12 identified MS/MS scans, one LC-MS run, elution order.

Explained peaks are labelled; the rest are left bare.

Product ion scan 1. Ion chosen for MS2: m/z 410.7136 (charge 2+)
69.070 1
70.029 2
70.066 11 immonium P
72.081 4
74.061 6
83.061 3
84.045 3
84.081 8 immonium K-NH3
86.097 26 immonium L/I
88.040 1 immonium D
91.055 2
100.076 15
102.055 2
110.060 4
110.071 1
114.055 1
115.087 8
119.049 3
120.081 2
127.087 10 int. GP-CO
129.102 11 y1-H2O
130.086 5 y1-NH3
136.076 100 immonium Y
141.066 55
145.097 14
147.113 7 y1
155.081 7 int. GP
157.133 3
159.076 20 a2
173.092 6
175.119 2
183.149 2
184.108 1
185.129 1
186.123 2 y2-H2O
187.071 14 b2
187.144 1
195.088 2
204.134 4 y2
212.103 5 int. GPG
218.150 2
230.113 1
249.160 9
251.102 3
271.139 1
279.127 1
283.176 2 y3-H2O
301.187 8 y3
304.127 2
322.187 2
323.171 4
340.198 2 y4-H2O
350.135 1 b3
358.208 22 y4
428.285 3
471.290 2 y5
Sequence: ADYIGPGK
ID confidence: very strong, 99%
Chemical formula: C37H57N9O12
Bond coverage: 6 of 7
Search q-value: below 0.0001

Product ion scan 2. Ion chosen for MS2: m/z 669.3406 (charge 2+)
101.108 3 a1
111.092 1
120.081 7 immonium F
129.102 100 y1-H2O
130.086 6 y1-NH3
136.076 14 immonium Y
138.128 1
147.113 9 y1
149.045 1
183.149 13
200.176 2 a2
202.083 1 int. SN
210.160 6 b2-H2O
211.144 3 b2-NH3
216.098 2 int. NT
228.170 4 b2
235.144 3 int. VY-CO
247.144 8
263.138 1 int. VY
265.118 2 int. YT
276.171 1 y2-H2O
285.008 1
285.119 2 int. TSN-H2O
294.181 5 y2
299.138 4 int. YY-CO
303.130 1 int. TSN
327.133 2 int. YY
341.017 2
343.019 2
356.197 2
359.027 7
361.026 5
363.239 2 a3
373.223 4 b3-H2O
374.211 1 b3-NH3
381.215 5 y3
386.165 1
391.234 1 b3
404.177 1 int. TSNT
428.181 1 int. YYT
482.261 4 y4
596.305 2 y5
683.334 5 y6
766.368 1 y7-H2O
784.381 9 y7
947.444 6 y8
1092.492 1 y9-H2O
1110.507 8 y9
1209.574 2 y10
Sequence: KVYYTSNTSFK
ID confidence: very strong, 99%
Chemical formula: C62H92N14O19
Bond coverage: 10 of 10
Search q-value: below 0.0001

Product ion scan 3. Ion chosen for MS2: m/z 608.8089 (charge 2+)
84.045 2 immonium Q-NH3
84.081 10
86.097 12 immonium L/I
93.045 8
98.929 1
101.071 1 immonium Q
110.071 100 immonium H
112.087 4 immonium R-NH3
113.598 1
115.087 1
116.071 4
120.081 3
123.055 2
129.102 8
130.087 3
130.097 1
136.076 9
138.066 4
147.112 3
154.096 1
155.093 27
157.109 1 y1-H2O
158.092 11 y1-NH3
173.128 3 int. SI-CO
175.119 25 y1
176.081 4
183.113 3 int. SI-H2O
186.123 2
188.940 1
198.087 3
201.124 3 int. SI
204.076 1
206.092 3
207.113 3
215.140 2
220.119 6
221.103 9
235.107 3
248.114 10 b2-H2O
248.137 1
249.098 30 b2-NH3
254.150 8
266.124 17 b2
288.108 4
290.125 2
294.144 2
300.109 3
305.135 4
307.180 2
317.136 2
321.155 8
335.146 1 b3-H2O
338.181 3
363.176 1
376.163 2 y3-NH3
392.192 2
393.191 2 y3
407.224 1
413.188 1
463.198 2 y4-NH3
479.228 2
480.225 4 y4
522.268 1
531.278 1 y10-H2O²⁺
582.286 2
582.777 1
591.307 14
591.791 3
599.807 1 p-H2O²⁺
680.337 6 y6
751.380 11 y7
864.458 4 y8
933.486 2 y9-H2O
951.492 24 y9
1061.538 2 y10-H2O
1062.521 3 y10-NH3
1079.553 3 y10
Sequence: HQSIASISSMR
ID confidence: very strong, 99%
Chemical formula: C49H85N17O17S
Bond coverage: 8 of 10
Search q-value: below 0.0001

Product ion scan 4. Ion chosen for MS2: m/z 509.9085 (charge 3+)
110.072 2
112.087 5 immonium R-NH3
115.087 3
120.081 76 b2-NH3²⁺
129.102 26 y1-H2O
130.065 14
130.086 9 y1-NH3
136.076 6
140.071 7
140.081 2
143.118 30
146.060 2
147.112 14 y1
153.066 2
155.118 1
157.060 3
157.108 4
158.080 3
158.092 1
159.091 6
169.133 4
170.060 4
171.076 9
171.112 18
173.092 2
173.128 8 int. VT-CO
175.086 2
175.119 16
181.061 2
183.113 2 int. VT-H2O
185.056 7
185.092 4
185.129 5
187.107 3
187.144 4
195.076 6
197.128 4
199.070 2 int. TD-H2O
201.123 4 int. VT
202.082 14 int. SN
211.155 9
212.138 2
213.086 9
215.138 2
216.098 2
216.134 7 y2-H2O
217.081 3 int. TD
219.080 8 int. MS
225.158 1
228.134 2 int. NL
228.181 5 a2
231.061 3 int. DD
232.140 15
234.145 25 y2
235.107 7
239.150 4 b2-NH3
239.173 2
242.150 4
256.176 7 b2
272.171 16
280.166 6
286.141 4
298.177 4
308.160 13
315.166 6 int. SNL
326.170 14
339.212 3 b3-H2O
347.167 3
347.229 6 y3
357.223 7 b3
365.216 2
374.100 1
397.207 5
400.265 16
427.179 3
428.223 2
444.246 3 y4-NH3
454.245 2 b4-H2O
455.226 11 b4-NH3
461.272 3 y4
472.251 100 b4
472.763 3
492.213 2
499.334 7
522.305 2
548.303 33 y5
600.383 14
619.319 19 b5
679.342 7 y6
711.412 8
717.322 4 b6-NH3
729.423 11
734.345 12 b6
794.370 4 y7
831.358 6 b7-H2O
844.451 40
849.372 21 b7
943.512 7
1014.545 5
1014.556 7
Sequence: RVTDFDDMSNLSK
ID confidence: very strong, 99%
Chemical formula: C63H102N18O24S
Bond coverage: 11 of 12
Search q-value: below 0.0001
Probable co-eluting peptide: ETIAVAVDETVKPR (3+, m/z 509.95): y1 = 175.119, y2 = 272.171, y3 = 400.265, y4 = 499.334, y5 = 600.383, y6 = 729.423, y7 = 844.451, y9 = 1014.556

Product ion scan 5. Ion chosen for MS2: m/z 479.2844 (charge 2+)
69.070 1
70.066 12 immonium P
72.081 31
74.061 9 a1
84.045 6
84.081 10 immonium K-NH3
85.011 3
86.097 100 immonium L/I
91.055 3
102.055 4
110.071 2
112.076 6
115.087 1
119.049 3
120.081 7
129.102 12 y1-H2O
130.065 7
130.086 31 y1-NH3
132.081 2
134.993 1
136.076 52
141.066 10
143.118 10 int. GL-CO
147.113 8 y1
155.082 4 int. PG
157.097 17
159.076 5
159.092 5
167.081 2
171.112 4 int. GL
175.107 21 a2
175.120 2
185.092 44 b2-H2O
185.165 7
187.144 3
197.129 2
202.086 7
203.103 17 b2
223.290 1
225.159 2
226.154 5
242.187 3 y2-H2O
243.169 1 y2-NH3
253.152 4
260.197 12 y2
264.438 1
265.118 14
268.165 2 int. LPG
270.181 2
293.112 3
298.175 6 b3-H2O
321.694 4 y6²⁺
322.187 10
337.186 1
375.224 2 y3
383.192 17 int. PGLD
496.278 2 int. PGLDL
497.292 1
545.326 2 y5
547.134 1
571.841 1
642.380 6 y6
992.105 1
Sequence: TTLPGLDLK
ID confidence: very strong, 99%
Chemical formula: C43H76N10O14
Bond coverage: 6 of 8
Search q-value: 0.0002

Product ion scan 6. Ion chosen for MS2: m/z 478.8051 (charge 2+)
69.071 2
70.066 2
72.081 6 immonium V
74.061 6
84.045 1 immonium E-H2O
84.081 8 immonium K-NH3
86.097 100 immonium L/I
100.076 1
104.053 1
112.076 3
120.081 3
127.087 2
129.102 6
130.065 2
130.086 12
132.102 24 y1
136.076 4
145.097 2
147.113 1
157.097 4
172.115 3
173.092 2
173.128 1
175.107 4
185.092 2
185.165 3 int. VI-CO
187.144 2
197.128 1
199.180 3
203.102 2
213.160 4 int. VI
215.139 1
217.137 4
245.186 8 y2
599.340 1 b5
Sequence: KIEEVILL
ID confidence: strong, 90%
Chemical formula: C45H81N9O13
Bond coverage: 3 of 7
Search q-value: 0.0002

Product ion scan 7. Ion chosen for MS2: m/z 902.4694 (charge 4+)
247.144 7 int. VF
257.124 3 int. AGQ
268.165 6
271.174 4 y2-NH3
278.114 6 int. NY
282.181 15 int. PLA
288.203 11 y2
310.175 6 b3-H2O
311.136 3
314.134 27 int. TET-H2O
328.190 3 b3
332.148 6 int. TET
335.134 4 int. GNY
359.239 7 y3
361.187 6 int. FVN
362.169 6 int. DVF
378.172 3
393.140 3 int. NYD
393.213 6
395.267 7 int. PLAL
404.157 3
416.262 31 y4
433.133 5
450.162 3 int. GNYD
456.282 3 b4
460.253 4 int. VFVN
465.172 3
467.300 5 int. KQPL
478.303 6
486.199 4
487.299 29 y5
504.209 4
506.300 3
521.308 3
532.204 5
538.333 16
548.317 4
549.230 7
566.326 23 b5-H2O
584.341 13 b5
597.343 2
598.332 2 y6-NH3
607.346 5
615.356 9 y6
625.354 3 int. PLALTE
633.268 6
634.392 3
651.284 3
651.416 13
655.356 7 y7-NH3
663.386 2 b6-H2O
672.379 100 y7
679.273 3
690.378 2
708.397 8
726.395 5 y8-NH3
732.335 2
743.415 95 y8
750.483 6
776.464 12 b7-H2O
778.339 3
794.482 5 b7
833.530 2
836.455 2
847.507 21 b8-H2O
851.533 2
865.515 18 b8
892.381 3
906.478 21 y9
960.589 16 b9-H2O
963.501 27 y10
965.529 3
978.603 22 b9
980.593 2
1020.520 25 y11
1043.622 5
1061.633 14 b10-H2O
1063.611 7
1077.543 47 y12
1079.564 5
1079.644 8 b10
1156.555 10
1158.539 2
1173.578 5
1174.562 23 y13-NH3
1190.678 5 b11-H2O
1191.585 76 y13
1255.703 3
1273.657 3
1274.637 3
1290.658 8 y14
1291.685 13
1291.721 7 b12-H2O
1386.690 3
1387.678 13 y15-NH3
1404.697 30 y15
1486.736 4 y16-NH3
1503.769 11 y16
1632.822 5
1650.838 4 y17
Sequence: EVVKQPLALTETVGNYDVFVNVNGGGYAGQAGAIR
ID confidence: very strong, 99%
Chemical formula: C160H252N44O51
Bond coverage: 23 of 34
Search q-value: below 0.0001

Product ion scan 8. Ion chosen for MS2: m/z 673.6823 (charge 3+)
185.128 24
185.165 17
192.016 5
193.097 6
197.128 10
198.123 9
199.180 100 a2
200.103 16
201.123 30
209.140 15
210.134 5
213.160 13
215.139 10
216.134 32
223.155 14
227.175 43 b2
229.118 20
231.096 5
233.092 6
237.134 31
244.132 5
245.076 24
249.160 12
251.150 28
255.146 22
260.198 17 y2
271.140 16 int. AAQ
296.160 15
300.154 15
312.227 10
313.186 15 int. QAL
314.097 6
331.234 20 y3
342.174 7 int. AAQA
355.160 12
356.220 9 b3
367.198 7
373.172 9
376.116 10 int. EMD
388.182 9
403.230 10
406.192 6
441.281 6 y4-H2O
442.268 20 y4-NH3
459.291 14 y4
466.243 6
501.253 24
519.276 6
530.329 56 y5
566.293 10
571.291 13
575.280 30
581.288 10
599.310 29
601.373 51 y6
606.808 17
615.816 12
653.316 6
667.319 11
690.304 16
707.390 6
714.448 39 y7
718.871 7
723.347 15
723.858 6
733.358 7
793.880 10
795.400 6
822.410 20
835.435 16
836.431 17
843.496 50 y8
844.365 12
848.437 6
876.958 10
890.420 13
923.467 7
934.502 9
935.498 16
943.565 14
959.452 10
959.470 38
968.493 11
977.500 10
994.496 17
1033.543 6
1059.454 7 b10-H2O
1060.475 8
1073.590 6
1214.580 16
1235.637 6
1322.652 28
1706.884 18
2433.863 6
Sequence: IIEMDESSATVELAAQALK
ID confidence: very strong, 99%
Chemical formula: C86H147N21O32S
Bond coverage: 9 of 18
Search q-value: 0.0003
Probable co-eluting peptide: LVVLYDSNDISLDGDLDR (3+, m/z 674.67): b2 = 213.160, b3 = 312.227, y3 = 403.230, y5 = 575.280, y6 = 690.304, y8 = 890.420

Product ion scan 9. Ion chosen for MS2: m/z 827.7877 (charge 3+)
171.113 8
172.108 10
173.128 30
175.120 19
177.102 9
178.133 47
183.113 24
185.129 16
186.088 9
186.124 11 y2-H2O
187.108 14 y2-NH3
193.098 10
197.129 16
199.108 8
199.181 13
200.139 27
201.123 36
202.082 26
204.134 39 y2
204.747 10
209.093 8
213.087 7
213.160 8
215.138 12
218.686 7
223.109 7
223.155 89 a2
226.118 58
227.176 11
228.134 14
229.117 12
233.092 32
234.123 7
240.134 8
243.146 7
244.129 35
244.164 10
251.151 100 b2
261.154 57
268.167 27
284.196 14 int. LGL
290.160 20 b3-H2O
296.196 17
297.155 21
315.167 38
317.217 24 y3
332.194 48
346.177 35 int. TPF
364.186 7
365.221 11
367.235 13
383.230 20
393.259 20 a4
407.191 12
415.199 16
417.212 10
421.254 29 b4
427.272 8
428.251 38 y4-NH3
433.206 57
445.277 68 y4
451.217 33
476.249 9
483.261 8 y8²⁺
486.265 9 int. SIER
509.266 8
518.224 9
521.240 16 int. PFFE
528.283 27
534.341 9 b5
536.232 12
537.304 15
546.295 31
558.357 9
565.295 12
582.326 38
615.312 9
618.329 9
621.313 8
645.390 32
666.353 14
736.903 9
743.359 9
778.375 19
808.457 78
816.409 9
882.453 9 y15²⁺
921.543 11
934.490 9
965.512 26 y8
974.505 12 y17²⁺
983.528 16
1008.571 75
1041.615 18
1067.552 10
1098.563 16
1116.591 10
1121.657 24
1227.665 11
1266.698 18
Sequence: HLGLIPSIERGELTPFFEQLGK
ID confidence: strong, 90%
Chemical formula: C115H181N29O32
Bond coverage: 8 of 21
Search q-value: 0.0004
Probable co-eluting peptide: YDKENKPGISNLLSIYSILANK (3+, m/z 827.45): y2 = 261.154, y3 = 332.194, b3 = 407.191, b4 = 536.232, y5 = 558.357, y6 = 645.390, b6 = 778.375, y7 = 808.457, y8 = 921.543, y9 = 1008.571, y10 = 1121.657

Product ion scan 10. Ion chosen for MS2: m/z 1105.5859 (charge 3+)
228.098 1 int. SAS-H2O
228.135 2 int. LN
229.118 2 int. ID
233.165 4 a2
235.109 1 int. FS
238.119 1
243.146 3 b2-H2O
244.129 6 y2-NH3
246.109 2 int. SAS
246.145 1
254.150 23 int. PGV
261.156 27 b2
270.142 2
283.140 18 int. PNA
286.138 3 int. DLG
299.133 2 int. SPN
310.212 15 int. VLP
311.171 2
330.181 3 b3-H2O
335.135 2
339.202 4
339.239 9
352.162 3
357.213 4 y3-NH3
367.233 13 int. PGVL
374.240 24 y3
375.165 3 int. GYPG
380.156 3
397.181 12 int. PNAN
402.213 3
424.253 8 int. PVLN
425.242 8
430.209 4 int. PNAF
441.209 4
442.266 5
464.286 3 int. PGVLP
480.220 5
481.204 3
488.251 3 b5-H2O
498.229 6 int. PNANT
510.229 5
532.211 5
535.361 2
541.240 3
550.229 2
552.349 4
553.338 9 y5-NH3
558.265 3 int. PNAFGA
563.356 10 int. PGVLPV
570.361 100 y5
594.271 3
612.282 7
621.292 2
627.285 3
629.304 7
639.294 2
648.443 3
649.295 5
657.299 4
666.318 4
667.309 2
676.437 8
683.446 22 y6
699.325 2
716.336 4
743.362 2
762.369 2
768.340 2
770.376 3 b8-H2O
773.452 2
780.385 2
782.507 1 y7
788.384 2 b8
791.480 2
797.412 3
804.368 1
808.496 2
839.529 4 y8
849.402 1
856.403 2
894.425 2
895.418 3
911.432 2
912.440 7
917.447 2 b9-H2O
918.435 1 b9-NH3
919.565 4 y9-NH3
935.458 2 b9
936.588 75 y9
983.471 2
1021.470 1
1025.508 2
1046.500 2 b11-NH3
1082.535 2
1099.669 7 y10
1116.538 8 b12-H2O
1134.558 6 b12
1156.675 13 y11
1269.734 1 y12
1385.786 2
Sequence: IFSASPNAFGAAPNANTSVIDLGYPGVLPVLNK
ID confidence: strong, 90%
Chemical formula: C152H236N38O45
Bond coverage: 13 of 32
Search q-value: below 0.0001

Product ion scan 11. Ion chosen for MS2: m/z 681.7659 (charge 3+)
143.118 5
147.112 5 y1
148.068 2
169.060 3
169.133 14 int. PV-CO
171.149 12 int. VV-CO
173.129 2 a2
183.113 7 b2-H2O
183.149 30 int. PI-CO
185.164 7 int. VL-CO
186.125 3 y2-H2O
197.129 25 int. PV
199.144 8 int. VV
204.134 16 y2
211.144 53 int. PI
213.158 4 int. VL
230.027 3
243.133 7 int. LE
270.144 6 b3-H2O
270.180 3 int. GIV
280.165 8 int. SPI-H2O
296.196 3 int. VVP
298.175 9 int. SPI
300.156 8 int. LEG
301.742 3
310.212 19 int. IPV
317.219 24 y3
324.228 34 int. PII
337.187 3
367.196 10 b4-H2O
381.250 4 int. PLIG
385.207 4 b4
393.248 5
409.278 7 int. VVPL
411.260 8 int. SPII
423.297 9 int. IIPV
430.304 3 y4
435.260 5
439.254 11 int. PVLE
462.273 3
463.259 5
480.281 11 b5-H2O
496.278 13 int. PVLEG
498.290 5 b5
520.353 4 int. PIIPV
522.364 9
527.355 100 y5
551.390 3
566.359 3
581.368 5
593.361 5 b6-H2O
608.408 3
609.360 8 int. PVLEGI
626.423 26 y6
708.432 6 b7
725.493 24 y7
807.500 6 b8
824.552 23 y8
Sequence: LSSPIIPVLEGIVVVPLIGK
ID confidence: very strong, 98%
Chemical formula: C98H171N21O25
Bond coverage: 12 of 19
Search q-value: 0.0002

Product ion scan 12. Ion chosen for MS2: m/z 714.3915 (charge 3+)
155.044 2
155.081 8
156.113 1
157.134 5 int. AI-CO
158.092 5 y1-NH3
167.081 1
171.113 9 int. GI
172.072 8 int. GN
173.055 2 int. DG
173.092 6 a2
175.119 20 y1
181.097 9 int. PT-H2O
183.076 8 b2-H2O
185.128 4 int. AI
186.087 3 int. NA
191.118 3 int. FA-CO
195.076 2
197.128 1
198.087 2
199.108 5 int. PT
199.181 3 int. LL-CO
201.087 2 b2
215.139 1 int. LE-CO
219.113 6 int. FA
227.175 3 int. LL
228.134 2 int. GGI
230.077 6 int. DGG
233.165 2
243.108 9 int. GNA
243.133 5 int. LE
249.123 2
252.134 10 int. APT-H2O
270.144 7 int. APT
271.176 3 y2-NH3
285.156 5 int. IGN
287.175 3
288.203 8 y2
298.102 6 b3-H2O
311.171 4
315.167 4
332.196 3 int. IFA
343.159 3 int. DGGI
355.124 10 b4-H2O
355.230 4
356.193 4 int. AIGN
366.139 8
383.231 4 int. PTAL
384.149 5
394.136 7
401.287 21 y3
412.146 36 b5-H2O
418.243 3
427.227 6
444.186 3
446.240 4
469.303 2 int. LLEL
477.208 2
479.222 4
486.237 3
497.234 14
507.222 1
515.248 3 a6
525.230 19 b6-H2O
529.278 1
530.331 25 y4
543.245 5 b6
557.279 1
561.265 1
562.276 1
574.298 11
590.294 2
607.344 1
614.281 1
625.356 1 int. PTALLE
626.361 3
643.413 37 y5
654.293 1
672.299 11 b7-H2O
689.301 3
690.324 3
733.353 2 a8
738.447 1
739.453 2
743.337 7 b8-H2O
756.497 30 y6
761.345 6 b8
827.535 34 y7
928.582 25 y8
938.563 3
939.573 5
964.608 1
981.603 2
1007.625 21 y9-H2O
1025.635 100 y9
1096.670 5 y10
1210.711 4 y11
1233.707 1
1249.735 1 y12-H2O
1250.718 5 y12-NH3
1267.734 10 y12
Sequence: EADGGIFAIGNAPTALLELIR
ID confidence: very strong, 99%
Chemical formula: C96H157N25O30
Bond coverage: 15 of 20
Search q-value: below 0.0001

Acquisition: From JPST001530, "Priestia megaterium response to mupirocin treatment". Material from Priestia megaterium NBRC 15308 = ATCC 14581 was analysed. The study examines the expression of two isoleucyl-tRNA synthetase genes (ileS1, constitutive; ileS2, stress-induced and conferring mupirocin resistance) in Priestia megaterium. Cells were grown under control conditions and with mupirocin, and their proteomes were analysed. Sample details: strain: NBRC 15308 (ATCC 14581). The protein sample was treated with trypsin for digestion. For these measurements the instrument was Q Exactive.